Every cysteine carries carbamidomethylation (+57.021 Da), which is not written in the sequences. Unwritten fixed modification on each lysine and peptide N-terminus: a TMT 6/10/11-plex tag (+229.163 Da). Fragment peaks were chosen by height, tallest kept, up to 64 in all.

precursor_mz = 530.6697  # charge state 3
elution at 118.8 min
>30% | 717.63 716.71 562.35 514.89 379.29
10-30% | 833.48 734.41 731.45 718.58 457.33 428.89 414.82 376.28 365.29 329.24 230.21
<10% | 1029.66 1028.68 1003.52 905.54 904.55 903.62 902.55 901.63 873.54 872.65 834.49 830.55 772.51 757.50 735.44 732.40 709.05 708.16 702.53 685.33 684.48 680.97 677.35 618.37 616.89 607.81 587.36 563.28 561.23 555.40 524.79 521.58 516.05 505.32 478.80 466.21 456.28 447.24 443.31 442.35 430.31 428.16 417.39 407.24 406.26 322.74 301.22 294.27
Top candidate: KGIVGDWK
How sure: confident
Mods: only the fixed ones | Calculated mass: 1588.9909 Da | Precursor error: -2.3 ppm | Explained intensity: 45% | Measured neutral mass: 1588.987 Da | Order not shown by the fragments: none
Peak identities: 514.89 [b6 2+], 562.35 [y2], 379.29 [b3 2+], 428.89 [b4 2+], 376.28 [y1], 734.41 [y4], 833.48 [y5], 457.33 [b5 2+], 563.28 [y2 isotope], 322.74 [b2 2+], 524.79 [precursor-H2O 3+], 677.35 [y3], 1028.68 [b6], 607.81 [b7 2+], 735.44 [y4 isotope], 294.27 [b1 2+], 834.49 [y5 isotope], 1029.66 [b6 isotope]

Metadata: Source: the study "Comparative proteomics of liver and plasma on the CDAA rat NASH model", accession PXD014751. Source organism: Rattus norvegicus. The sample: strain: Han Wistar (RjHan:WI); time: 12 weeks on diet; diet: CDAA and CSAA animals mixed in one TMT plex. The digesting enzyme was trypsin. Spectra were recorded on Orbitrap Fusion Lumos using CID fragmentation. Fragment masses are of low resolution, good to about 0.5 m/z.